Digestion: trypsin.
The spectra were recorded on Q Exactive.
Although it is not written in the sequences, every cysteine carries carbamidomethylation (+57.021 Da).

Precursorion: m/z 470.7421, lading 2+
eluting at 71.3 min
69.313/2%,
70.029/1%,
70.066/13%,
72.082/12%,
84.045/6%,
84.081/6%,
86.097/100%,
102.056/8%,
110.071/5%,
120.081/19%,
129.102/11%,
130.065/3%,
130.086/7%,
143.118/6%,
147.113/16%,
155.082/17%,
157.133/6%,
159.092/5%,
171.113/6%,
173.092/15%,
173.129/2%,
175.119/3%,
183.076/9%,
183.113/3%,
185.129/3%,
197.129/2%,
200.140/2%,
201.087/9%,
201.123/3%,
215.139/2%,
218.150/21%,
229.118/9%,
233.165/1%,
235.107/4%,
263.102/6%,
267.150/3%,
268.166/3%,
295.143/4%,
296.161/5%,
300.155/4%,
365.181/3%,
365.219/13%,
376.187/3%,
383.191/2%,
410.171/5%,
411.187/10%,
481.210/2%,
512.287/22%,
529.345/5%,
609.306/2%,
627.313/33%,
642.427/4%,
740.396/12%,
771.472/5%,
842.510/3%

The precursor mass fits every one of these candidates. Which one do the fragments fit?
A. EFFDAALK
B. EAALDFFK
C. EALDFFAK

Choice C (EALDFFAK). Matched b and y ions: 1 for A, 3 for B and 7 for C.

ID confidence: confident
Fragment matches: 147.113: y1; 218.150: y2; 365.219: y3; 512.287: y4; 627.313: y5; 740.396: y6; 201.087: b2; 129.102: y1-18; 130.086: y1-17; 200.140: y2-18; 201.123: y2-17; 609.306: y5-18; 183.076: b2-18; 296.161: b3-18; 411.187: b4-18; 102.056: a1; 173.092: a2; 157.133: int(AL-28); 185.129: int(AL); 229.118: int(LD); 235.107: int(DF-28); 263.102: int(DF); 267.150: int(FF-28); 295.143: int(FF); 300.155: int(ALD); 376.187: int(LDF); 410.171: int(DFF); 481.210: int(DFFA); 84.045: imm E-18; 84.081: imm K-17; 86.097: imm L/I; 120.081: imm F